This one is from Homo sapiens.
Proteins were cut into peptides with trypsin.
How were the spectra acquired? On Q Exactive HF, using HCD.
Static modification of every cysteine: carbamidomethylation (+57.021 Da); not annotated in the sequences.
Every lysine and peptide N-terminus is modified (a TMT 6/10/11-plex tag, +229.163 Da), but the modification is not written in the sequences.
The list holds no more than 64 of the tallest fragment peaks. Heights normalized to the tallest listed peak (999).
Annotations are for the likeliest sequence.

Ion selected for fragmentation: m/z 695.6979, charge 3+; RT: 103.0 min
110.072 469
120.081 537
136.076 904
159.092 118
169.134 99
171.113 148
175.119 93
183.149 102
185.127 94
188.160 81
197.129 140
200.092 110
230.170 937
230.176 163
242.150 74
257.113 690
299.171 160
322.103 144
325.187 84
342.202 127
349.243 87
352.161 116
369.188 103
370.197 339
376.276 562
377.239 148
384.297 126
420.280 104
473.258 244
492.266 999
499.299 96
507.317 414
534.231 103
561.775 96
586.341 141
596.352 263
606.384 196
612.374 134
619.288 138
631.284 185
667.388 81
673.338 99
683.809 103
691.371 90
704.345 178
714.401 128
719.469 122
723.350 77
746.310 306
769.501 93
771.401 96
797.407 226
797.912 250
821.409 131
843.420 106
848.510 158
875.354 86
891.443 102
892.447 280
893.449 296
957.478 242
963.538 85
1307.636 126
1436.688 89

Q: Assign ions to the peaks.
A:
- 376.28: y1+
- 507.32: y2+
- 606.38: y3+
- 719.47: y4+
- 848.51: y5+
- 963.54: y6+
- 691.37: y9++
- 797.41: y11++
- 377.24: b1+
- 492.27: b2+
- 704.35: b4+
- 561.78: b7++
- 619.29: b8++
- 683.81: b9++
- 843.42: b5-NH3+
- 349.24: a1+
- 342.20: internal ELV
- 369.19: internal PDR
- 534.23: internal DRFD
- 631.28: internal PDRFD
- 746.31: internal PDRFDD
- 120.08: imm(F)
- 230.17: tag ion
- 797.91: y11++ isotope

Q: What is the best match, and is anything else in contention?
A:
#1 FDPDRFDDELVMK, probability 99%